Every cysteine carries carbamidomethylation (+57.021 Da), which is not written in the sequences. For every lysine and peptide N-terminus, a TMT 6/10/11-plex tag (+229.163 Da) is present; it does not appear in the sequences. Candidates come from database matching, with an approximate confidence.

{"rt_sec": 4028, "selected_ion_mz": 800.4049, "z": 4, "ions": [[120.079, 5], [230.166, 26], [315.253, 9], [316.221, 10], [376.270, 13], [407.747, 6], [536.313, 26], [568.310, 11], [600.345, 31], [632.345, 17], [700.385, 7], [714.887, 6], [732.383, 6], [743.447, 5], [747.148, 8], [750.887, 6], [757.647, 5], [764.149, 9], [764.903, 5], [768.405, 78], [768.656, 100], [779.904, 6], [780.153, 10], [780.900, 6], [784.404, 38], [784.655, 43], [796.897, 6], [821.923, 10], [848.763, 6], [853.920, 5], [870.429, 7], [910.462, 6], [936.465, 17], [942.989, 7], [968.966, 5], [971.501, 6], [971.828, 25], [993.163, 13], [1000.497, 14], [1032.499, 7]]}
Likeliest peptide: LM[Oxidation]TEKADAEENLEDVM[Oxidation]EEVRK
Probability: 0.90
Mods: oxidation on M2 and oxidation on M16
Molecular formula: C126[13C]12H231N30[15N]3O48S2
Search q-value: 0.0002
Order not fixed by the main ion series: L1-D7, A8-E9, E13-D14, V15-E18, V19-R20
Fragment assignments: p-CH4SO++++ 13C at 784.655, p-CH4SO++++ at 784.404, y7-CH4SO++ at 536.313, cleaved tag at 230.166, b7++ at 632.345, y1 at 376.270, y7++ at 568.310, y3++ at 316.221, a1 at 315.253, b14++ at 1032.499, b10++ at 796.897, b9++ at 732.383, b12++ at 910.462, b11++ at 853.920, y4-NH3 at 743.447

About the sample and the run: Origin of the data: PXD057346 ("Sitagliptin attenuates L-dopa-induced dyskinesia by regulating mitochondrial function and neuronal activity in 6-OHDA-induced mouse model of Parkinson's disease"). The sample was obtained from Mus musculus. The study tests whether sitagliptin, an antidiabetic drug, reduces L-dopa-induced dyskinesia in a mouse model of Parkinson's disease made by unilateral 6-OHDA lesion. Lesioned mice received L-dopa with vehicle or with sitagliptin for 11 days, and striatal proteomes were compared by TMT 11-plex labelling with high-pH fractionation. Sample conditions: run type: fraction series; material: striatum; mixed conditions: vehicle + L-dopa and sitagliptin + L-dopa; fraction: fraction 03. Proteolysis was carried out with trypsin. The mass spectrometer used was Orbitrap Exploris 240, with HCD as the fragmentation method.